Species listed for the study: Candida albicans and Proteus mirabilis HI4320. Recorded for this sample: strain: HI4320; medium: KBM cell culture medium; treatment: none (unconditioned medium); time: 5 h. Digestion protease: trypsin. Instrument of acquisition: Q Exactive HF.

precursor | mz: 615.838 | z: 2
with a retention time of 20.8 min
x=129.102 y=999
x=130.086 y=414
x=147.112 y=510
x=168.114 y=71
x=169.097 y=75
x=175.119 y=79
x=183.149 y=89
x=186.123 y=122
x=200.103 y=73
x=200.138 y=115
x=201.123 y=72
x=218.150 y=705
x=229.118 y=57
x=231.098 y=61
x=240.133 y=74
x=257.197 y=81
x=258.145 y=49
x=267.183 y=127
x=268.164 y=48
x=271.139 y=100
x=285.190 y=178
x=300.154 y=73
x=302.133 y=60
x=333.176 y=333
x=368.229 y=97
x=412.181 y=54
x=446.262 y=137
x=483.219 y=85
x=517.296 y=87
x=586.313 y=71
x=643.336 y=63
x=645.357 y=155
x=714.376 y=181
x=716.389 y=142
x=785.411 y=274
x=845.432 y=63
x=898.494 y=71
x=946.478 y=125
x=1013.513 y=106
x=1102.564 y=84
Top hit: KGVTEAGAAIDAK 0.99
Modifications: none
Formula: C52H91N15O19
Calculated monoisotopic mass: 1229.6616 Da
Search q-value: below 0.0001
Neutral mass: 1229.661 Da
Residues the ladder does not order: none
Peak annotations:
129.102: y1-H2O
130.086: y1-NH3
147.112: y1
168.114: b2-H2O
169.097: b2-NH3
186.123: b2
200.103: internal AGA
200.138: y2-H2O
201.123: y2-NH3
218.150: y2
229.118: internal ID
231.098: internal TE
240.133: internal GVT-H2O
257.197: a3
258.145: internal GVT
267.183: b3-H2O
268.164: b3-NH3
271.139: internal AGAA
285.190: b3
300.154: internal AID
302.133: internal TEA
333.176: y3
368.229: b4-H2O
446.262: y4
517.296: y5
586.313: b6
643.336: b7
645.357: y7
714.376: b8
716.389: y8
785.411: b9
845.432: y9
898.494: b10
946.478: y10
1013.513: b11
1102.564: y12